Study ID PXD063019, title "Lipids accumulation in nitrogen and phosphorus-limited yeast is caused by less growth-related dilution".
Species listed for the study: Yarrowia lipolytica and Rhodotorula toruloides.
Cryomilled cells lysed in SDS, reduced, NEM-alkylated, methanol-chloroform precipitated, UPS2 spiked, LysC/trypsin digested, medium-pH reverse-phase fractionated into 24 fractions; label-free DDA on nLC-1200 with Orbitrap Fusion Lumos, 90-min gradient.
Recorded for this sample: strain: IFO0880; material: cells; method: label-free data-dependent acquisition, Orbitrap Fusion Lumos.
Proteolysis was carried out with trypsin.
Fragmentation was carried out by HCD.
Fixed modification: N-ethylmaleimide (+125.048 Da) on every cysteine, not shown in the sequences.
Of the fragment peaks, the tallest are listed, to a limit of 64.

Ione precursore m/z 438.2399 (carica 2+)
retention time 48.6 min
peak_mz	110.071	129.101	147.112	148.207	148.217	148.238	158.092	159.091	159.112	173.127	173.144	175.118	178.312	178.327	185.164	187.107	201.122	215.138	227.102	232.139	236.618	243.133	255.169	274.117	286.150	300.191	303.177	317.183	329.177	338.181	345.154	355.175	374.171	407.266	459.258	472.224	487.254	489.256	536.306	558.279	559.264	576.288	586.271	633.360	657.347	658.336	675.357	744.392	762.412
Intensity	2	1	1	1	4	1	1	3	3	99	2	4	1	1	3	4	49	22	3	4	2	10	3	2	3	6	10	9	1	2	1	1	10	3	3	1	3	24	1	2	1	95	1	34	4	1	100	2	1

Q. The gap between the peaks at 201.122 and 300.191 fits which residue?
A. Peak-to-peak difference 99.069; matches valine (V), residue mass 99.068.

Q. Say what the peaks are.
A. y1 +R at 175.118, y2 +G at 232.139, y3 +A at 303.177, y4 +W at 489.256, y5 +S at 576.288, y6 +V at 675.357, y6²⁺ at 338.181, b2 +SL at 201.122, b3 +V at 300.191, y1-NH3 at 158.092, y3-NH3 at 286.150, y4-NH3 at 472.224, y4-NH3²⁺ at 236.618, y5-H2O at 558.279, y5-NH3 at 559.264, y6-H2O at 657.347, y6-NH3 at 658.336, y6-H2O²⁺ at 329.177, a2 at 173.127, internal VS-CO at 159.112, internal VS at 187.107, internal SW at 274.117, internal SWA at 345.154, Imm-W at 159.091

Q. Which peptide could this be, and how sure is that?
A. SLVSWAGR, confident